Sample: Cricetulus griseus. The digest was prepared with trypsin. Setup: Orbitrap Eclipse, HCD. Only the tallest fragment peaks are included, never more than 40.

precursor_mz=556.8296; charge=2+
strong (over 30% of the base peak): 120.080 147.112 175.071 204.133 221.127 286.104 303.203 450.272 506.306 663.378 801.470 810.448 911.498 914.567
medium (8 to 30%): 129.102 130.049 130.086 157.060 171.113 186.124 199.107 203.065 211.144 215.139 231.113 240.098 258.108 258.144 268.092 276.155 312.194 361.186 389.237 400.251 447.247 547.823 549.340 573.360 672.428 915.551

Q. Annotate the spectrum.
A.
- y1, 147.112
- y2, 276.155
- y3, 389.237
- y5, 573.360
- y6, 672.428
- y7, 801.470
- y9(2+), 506.306
- b2, 199.107
- b3, 312.194
- y1-18, 129.102
- y1-17, 130.086
- y2-18, 258.144
- a2, 171.113
- precursor-18(2+), 547.823

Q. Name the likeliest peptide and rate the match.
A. TPLEVALLEK
How sure: 0.99
Another precursor seems to contribute: DSTFNVFVGK (2+), giving b2 203.065, y2 204.133, y3 303.203, y4 450.272, y5 549.340, y6 663.378, y7 810.448, y8 911.498